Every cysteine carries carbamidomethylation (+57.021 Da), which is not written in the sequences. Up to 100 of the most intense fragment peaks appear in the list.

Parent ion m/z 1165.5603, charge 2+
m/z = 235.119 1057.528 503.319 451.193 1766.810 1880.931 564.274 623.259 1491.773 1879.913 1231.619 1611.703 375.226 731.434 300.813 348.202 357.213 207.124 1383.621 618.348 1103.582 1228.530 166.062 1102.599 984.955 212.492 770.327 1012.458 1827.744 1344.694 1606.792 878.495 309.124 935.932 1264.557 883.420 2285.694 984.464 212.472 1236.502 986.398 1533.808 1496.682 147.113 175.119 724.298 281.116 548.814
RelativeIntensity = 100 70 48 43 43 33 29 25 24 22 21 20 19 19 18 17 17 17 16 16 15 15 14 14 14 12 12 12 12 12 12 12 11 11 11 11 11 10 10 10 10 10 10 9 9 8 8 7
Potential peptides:
  TDPHLCDFLESHFLDKEVK (very strong)
Explained intensity: 72%; Cleavages seen: 14 of 18; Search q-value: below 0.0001
Labelled peaks:
147.113 y1
207.124 internal PH-28
235.119 internal PH
348.202 internal PHL
357.213 y3-18
375.226 y3
451.193 b4
503.319 y4
564.274 b5
618.348 y5
623.259 internal PHLCD
724.298 b6
731.434 y6
770.327 internal PHLCDF
878.495 y7
986.398 b8
1057.528 y17^2
1102.599 y9
1228.530 b10
1231.619 y10
1344.694 y11
1491.773 y12
1606.792 y13
1766.810 y14
1879.913 y15
1880.931 y15+i

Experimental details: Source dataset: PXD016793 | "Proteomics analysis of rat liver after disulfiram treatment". The origin of the sample is Rattus norvegicus. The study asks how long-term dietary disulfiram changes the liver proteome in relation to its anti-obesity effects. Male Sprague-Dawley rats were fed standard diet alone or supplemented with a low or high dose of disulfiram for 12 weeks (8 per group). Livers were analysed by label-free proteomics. The protein sample was treated with trypsin for digestion. The peptide ions were fragmented by HCD; the mass spectrometer was Q Exactive.